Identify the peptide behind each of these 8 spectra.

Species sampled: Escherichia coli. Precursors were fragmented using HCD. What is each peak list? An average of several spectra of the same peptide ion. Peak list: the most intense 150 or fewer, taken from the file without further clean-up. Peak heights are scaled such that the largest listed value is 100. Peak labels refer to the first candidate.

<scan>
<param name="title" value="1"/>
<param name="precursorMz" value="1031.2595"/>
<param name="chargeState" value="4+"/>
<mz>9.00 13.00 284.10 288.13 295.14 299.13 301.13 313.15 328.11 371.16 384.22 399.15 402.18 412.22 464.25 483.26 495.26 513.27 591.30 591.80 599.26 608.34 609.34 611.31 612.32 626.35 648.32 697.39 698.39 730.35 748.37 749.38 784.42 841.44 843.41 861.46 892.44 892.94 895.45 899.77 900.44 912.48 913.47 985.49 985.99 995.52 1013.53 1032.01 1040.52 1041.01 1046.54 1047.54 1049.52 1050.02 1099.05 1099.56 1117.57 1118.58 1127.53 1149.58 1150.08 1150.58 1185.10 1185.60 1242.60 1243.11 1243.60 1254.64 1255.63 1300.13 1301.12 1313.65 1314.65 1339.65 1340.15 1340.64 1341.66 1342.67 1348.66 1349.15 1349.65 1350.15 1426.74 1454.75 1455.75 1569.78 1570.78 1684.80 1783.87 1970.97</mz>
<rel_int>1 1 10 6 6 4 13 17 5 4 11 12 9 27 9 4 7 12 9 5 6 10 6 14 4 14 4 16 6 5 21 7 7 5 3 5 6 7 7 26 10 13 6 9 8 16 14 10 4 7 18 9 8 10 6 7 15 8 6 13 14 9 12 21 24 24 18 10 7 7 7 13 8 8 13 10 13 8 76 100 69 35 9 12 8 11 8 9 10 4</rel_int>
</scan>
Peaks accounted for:
ion	m/z
y4+	464.25
y5+	611.31
y6+	748.37
y7+	861.46
y8++	495.26
y9+	1046.54
y10+	1117.57
y11+	1254.64
y12+	1341.66
y13+	1454.75
y14+	1569.78
y15+	1684.80
y16+	1783.87
y16++	892.44
y18++	985.49
y19++	1049.52
y20++	1099.05
y21++	1149.58
y22++	1185.10
y23++	1242.60
y24++	1300.13
y25++	1348.66
b3+	313.15
b4+	412.22
b5+	513.27
b6+	626.35
b7+	697.39
b8+	784.42
b9+	841.44
b10+	912.48
b11+	1013.53
b13+	1313.65
b14+	1426.74
y19-H2O++	1040.52
y19-NH3++	1041.01
y25-H2O++	1339.65
b3-H2O+	295.14
b6-H2O+	608.34
b10-NH3+	895.45
b11-H2O+	995.52
a4+	384.22
internal TW	288.13
internal WN	301.13
internal PDN[+0.9840]	328.11
internal PDN[+0.9840]A	399.15
internal TWN	402.18
internal PDN[+0.9840]ATV	599.26
b6-H2O+ M+1	609.34
y5+ M+1	612.32
b7+ M+1	698.39
y6+ M+1	749.38
y16++ M+1	892.94
b10+ M+1	913.47
y18++ M+1	985.99
y9+ M+1	1047.54
y19++ M+1	1050.02
y20++ M+1	1099.56
y10+ M+1	1118.58
y21++ M+1	1150.08
y21++ M+2	1150.58
y22++ M+1	1185.60
y23++ M+1	1243.11
y23++ M+2	1243.60
y11+ M+1	1255.63
b13+ M+1	1314.65
y25-H2O++ M+1	1340.15
y25-H2O++ M+2	1340.64
y12+ M+1	1342.67
y25++ M+1	1349.15
y25++ M+2	1349.65
y25++ M+3	1350.15
y13+ M+1	1455.75
y14+ M+1	1570.78
Candidate peptides:
1. PTNVTLASGATWNIPDN[+0.9840]ATVQSVVDDLSHAGQIHFTSTR - 0.99

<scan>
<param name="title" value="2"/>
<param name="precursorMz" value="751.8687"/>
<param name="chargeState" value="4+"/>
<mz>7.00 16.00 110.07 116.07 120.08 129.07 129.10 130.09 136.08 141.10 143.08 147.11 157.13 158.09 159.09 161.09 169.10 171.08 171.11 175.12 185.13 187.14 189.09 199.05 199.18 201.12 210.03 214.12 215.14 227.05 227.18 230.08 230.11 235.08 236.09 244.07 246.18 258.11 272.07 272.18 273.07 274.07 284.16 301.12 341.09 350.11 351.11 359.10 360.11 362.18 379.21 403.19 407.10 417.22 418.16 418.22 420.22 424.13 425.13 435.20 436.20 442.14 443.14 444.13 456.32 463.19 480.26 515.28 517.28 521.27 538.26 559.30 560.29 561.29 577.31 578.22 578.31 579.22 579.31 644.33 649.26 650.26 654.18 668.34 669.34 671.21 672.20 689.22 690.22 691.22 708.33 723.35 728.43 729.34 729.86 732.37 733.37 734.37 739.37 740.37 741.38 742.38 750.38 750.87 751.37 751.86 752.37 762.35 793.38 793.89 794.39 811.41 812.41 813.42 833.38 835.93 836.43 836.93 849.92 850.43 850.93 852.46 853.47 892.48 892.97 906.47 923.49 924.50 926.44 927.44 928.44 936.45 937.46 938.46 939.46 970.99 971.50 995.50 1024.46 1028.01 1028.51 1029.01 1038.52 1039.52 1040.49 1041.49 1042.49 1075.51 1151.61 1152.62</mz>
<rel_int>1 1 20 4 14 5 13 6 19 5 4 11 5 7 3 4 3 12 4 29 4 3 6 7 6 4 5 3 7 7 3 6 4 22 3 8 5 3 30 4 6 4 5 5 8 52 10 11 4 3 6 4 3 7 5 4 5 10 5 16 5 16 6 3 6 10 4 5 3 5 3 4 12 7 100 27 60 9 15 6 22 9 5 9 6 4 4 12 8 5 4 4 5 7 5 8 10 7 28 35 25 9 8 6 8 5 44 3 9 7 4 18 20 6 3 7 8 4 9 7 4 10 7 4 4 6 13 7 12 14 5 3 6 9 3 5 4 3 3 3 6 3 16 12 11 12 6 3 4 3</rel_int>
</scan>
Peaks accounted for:
ion	m/z
y1+	147.11
y2+	246.18
y6+	708.33
y24+++	926.44
b14++	793.38
b15++	849.92
b16++	906.47
b17++	970.99
b18++	1028.51
y1-H2O+	129.10
y1-NH3+	130.09
y5-CH4SO+	515.28
y6-CH4SO+	644.33
b10-NH3+	1040.49
parent++++	751.86
b14++ M+1	793.89
b14++ M+2	794.39
b15++ M+1	850.43
b15++ M+2	850.93
b17++ M+1	971.50
b18++ M+1	1029.01
b10-NH3+ M+1	1041.49
b10-NH3+ M+2	1042.49
Candidate peptides:
1. RAVIESENSAERDQLLEN[+0.9840]LQEGM[+15.9949]EVK - 0.90

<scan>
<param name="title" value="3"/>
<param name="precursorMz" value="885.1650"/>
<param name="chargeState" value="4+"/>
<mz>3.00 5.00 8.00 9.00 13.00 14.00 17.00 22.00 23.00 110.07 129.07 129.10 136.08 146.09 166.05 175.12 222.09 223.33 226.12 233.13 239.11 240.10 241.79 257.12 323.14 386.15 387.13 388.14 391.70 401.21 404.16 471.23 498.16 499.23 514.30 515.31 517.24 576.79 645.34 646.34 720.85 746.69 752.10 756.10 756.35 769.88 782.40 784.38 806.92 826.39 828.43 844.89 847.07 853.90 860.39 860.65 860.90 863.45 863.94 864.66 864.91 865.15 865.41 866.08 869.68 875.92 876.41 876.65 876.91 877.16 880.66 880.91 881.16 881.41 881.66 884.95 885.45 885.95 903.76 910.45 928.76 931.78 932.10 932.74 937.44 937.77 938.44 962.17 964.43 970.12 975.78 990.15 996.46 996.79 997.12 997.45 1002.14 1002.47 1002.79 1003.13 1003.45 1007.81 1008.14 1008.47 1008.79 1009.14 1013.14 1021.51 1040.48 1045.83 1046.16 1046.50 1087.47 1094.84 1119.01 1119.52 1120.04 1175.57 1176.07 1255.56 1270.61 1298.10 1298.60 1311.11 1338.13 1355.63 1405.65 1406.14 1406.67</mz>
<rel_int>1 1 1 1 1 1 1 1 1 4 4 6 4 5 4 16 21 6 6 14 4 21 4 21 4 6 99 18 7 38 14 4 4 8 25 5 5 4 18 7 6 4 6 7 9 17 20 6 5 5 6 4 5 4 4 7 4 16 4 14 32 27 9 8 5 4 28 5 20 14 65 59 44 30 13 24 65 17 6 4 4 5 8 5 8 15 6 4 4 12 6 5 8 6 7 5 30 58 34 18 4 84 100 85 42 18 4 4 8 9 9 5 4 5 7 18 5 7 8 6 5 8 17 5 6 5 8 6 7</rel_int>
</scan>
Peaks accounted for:
ion	m/z
y1+	175.12
y3+	401.21
y4+	514.30
y5+	645.34
y6+	782.40
y6++	391.70
y7+	910.45
y9++	576.79
y14++	826.39
y19++	1119.01
y20++	1175.57
y23++	1298.10
y24+++	903.76
y25++	1405.65
y25+++	937.44
y27+++	1007.81
y28++++	784.38
b2+	257.12
b3+	404.16
b4+	517.24
b2-H2O+	239.11
b2-NH3+	240.10
b3-H2O+	386.15
b3-NH3+	387.13
b4-H2O+	499.23
parent-H2O++++	880.66
parent-NH3++++	880.91
imm(H)	110.07
b3-NH3+ M+1	388.14
y4+ M+1	515.31
y5+ M+1	646.34
parent-NH3++++ M+1	881.16
parent-NH3++++ M+2	881.41
parent-NH3++++ M+3	881.66
y25+++ M+1	937.77
y27+++ M+1	1008.14
y27+++ M+2	1008.47
y27+++ M+3	1008.79
y19++ M+1	1119.52
y19++ M+2	1120.04
y20++ M+1	1176.07
y23++ M+1	1298.60
y25++ M+1	1406.14
Candidate peptides:
1. QQM[+15.9949]LPNTNGGMLNSNRNPDSSLNQQHMLPER - 0.99

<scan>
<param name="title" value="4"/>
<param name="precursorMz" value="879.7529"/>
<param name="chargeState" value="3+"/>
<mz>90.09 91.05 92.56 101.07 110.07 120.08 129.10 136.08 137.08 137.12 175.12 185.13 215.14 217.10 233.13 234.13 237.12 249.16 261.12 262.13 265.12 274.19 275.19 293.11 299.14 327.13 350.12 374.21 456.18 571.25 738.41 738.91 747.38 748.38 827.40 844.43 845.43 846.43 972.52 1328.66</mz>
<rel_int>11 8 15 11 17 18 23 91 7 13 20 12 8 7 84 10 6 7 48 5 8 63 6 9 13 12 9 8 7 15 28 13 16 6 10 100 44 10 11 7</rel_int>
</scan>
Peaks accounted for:
ion	m/z
y1+	175.12
y2+	274.19
y6+	747.38
y7+	844.43
y8+	972.52
y11+	1328.66
b2+	261.12
b3+	374.21
y7-NH3+	827.40
a2+	233.13
internal LC	217.10
internal TY-CO	237.12
internal TY	265.12
internal YE	293.11
internal YY-CO	299.14
internal YY	327.13
internal YYE	456.18
internal PPFND	571.25
imm(Q)	101.07
imm(F)	120.08
imm(Y)	136.08
imm(Y) M+1	137.08
a2+ M+1	234.13
b2+ M+1	262.13
y2+ M+1	275.19
y6+ M+1	748.38
y7+ M+1	845.43
y7+ M+2	846.43
Candidate peptides:
1. PYLCTYYYEINNQKPPFNDVR - 0.90

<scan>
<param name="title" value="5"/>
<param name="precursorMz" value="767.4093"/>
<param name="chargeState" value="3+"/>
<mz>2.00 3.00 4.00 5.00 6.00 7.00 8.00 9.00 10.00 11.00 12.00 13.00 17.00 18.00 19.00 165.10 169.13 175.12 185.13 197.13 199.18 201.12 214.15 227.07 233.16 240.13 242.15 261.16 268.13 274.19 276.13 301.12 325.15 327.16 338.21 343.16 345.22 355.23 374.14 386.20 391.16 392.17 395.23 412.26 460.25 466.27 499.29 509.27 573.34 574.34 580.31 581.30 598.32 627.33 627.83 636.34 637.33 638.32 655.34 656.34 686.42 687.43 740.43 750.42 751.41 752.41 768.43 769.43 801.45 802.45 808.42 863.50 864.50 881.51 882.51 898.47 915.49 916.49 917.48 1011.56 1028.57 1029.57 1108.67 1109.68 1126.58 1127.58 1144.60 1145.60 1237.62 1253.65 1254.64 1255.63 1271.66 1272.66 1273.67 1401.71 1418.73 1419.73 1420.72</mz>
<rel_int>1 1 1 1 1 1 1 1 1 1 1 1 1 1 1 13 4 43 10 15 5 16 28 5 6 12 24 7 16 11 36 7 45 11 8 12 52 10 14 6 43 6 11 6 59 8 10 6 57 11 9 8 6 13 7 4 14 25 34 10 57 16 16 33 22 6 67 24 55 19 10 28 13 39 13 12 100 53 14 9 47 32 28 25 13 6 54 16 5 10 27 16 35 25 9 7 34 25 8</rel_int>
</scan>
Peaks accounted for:
ion	m/z
y1+	175.12
y2+	274.19
y3+	345.22
y4+	460.25
y5+	573.34
y6+	686.42
y7+	801.45
y10+	1144.60
b2+	242.15
b3+	355.23
b4+	412.26
b6+	598.32
b7+	655.34
b9+	881.51
b10+	1028.57
b12+	1271.66
y8-H2O+	898.47
y10-H2O+	1126.58
y12-H2O+	1401.71
b3-NH3+	338.21
b4-NH3+	395.23
b5-NH3+	466.27
b6-H2O+	580.31
b7-H2O+	637.33
b7-NH3+	638.32
b8-H2O+	750.42
b9-H2O+	863.50
b12-H2O+	1253.65
b12-NH3+	1254.64
a2+	214.15
internal IF-CO	233.16
internal IF	261.16
internal FQ	276.13
internal GADG	301.12
internal FQD	391.16
internal FQD M+1	392.17
y5+ M+1	574.34
b7+ M+1	656.34
y6+ M+1	687.43
b8-H2O+ M+1	751.41
b8-H2O+ M+2	752.41
y7+ M+1	802.45
b9-H2O+ M+1	864.50
b9+ M+1	882.51
b10+ M+1	1029.57
y10-H2O+ M+1	1127.58
y10+ M+1	1145.60
b12-NH3+ M+1	1255.63
b12+ M+1	1272.66
b12+ M+2	1273.67
Candidate peptides:
1. QIIGADGLIFQDLN[+0.9840]DLIDAVR - 0.95

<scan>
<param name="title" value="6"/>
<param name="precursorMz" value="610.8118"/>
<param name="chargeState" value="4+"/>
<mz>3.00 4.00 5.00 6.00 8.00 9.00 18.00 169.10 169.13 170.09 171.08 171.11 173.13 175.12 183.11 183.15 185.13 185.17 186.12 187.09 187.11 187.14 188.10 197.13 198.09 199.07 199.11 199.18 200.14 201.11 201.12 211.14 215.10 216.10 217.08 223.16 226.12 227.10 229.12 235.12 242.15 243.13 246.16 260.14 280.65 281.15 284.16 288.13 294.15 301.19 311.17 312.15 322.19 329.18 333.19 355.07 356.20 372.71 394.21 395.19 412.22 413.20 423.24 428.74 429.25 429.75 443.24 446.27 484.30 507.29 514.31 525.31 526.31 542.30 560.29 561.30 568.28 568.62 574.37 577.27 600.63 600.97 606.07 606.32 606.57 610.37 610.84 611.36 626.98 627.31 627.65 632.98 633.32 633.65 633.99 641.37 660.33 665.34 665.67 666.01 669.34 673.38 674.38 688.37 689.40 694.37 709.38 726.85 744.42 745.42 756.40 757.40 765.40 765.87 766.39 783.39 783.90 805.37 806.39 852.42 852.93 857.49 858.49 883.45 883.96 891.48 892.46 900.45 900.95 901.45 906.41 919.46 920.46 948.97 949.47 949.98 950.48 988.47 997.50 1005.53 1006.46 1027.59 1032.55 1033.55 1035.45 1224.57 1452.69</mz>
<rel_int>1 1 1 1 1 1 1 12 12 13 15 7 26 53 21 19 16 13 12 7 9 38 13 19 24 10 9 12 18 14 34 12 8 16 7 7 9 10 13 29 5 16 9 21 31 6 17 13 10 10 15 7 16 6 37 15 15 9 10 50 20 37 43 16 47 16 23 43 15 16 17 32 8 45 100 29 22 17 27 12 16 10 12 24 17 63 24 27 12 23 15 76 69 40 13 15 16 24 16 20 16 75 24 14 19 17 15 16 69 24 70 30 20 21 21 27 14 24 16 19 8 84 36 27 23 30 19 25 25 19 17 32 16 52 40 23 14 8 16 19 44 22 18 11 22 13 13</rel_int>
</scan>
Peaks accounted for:
ion	m/z
y1+	175.12
y2+	322.19
y3+	423.24
y4+	560.29
y4++	280.65
y5+	673.38
y6+	744.42
y6++	372.71
y7+	891.48
y11+++	413.20
b2+	216.10
b3+	329.18
y18-NH3++	997.50
b2-H2O+	198.09
b2-NH3+	199.07
b3-H2O+	311.17
b3-NH3+	312.15
b4-H2O+	412.22
b5-H2O+	525.31
b8-H2O++	428.74
b13-H2O++	665.34
a2+	188.10
a3+	301.19
y4++ M+1	281.15
b5-H2O+ M+1	526.31
y4+ M+1	561.30
y5+ M+1	674.38
y6+ M+1	745.42
Candidate peptides:
1. QSITLPPHLDTGSSN[+0.9840]FALHTFR - 0.90
2. Q[+0.9840]SITLPPHLDTGSSNFALHTFR - 0.05

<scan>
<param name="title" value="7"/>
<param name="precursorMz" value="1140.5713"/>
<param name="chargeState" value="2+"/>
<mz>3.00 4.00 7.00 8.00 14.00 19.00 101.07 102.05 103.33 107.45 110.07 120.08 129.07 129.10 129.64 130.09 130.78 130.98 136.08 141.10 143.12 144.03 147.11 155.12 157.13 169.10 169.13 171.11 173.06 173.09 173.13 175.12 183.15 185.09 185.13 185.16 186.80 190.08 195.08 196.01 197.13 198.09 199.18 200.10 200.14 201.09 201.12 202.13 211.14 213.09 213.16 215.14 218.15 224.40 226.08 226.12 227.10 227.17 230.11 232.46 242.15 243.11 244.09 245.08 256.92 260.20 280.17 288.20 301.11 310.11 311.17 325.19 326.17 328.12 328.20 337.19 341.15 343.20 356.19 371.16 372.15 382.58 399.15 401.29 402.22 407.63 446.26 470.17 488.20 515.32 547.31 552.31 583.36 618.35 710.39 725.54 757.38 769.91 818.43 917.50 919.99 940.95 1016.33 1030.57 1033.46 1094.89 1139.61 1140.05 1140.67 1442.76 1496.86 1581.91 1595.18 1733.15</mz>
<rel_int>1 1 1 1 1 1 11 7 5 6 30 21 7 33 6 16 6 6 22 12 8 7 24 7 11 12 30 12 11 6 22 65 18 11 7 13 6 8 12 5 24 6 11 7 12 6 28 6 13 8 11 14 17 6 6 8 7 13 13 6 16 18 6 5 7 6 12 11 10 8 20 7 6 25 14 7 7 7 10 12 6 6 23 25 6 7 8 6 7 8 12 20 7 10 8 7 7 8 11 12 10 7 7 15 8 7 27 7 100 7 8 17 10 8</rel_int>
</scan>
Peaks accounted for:
ion	m/z
y1+	147.11
y2+	218.15
y4+	446.26
y5+	547.31
y6+	618.35
y8+	818.43
y9+	917.50
y10+	1030.57
y15+	1581.91
b2+	213.09
b3+	328.12
b4+	399.15
y1-H2O+	129.10
y1-NH3+	130.09
y2-H2O+	200.14
y2-NH3+	201.12
b2-H2O+	195.08
b3-H2O+	310.11
a2+	185.09
a4+	371.16
internal AN[+0.9840]G	244.09
internal N[+0.9840]GQ	301.11
internal PVN	311.17
internal QPV	325.19
internal NQI	356.19
internal AN[+0.9840]GQ	372.15
internal PVNQI	552.31
imm(Q)	101.07
imm(E)	102.05
y2-NH3+ M+1	202.13
Candidate peptides:
1. Q[-17.0265]TDAN[+0.9840]GQPVNQILVEAATDIAK - 0.98

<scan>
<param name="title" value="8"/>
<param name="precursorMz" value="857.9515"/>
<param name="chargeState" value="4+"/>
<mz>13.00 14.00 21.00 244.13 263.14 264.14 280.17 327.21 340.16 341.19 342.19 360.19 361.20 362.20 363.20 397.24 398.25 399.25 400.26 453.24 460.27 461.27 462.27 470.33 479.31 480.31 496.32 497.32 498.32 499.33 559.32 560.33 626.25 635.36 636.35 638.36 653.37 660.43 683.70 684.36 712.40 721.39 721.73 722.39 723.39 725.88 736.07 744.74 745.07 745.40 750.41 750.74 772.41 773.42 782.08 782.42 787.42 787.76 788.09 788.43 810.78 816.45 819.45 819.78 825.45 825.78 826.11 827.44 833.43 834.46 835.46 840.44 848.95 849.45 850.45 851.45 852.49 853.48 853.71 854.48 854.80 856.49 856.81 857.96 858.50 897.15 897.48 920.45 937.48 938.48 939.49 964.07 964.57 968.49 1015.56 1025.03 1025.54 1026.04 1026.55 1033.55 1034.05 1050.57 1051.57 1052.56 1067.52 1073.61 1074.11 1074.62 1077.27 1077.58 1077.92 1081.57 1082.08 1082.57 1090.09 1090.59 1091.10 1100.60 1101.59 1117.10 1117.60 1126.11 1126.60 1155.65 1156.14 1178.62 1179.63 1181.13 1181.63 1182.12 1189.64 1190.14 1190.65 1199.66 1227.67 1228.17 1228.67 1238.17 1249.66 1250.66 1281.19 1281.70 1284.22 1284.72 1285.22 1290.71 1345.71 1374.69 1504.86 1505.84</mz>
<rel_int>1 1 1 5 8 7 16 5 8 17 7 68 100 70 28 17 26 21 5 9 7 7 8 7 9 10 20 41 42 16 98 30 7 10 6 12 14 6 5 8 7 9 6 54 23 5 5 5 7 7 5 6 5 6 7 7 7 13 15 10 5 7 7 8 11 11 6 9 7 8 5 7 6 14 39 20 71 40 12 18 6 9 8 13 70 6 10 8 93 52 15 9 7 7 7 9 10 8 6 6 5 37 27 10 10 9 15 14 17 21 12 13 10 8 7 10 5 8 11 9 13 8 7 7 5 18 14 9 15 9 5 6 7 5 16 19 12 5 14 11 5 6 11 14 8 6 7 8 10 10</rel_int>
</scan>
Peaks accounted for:
ion	m/z
y4+	462.27
y5+	559.32
y5++	280.17
y6+	722.39
y7+	850.45
y8+	937.48
y9+	1050.57
y10+	1178.62
y11+	1249.66
y19+++	744.74
b20++	1090.59
b21++	1126.11
y7-NH3+	833.43
y8-NH3+	920.45
y9-NH3+	1033.55
y12-NH3+	1345.71
b7-NH3+	626.25
b14-H2O++	725.88
b18-H2O++	968.49
b19-H2O++	1025.03
b20-H2O++	1081.57
b21-H2O++	1117.10
b22-H2O++	1181.13
b22-NH3++	1181.63
b23-NH3++	1238.17
b24-H2O++	1281.19
parent-NH3++++	853.71
parent++++	857.96
internal YPV	360.19
y5+ M+1	560.33
y6+ M+1	723.39
y19+++ M+1	745.07
y19+++ M+2	745.40
y7+ M+1	851.45
y8+ M+1	938.48
y8+ M+2	939.49
b19-H2O++ M+1	1025.54
b19-H2O++ M+2	1026.04
b19-H2O++ M+3	1026.55
y9+ M+1	1051.57
y9+ M+2	1052.56
b20-H2O++ M+1	1082.08
b20-H2O++ M+2	1082.57
b20++ M+1	1091.10
b21-H2O++ M+1	1117.60
b21++ M+1	1126.60
y10+ M+1	1179.63
b22-NH3++ M+1	1182.12
y11+ M+1	1250.66
b24-H2O++ M+1	1281.70
Candidate peptides:
1. QAGEGEAVKVDLN[+0.9840]RPMKEILAQLSQYPVSTR - 0.90